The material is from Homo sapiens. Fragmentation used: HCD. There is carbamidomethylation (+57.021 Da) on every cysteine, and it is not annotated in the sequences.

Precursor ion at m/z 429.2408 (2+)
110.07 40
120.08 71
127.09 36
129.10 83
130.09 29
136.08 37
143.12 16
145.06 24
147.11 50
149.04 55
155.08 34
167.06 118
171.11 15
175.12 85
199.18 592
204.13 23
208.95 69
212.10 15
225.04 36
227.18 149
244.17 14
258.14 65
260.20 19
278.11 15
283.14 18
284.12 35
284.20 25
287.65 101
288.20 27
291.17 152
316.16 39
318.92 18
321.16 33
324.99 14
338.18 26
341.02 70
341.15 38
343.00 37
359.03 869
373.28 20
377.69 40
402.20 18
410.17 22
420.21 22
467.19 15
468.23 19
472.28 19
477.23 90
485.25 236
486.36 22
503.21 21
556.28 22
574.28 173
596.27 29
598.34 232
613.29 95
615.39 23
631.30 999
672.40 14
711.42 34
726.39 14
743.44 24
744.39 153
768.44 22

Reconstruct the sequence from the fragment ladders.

The neutral mass is 856.467 Da for the 2+ precursor at m/z 429.2408.

y series (read from the C-terminus; start 19.018, water plus a proton):
y1 147.11: +128.09 = K
y2 204.13: +57.02 = G
y3 291.17: +87.04 = S
y4 420.21: +129.04 = E
y5 477.23: +57.02 = G
y6 574.28: +97.05 = P
y7 631.30: +57.02 = G
y8 744.39: +113.09 = L/I
Gap between the last y ion and the whole peptide (MH+): 113.08 = L/I

b series from the N-terminal end, starting value H+ (1.007):
b2 227.18: +226.17 = possibly L/I + L/I
b3 284.20: +57.02 = G

Peptide match LLGPGESGK; calc. mass 856.465 Da. Caveat: nothing in these steps tells L from I.

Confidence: 0.99
What each peak is: {"y1": 147.11, "y2": 204.13, "y3": 291.17, "y4": 420.21, "y5": 477.23, "y6": 574.28, "y6^2+": 287.65, "y7": 631.30, "y7^2+": 316.16, "y8": 744.39, "b2": 227.18, "b3": 284.20, "y1-18": 129.10, "y1-17": 130.09, "y4-18": 402.20, "y6-18": 556.28, "y7-18": 613.29, "a2": 199.18, "internal GP-28": 127.09, "internal LG-28": 143.12, "internal SG": 145.06, "internal GP": 155.08, "internal LG": 171.11, "internal GPG": 212.10, "internal PGE": 284.12, "internal GPGE": 341.15}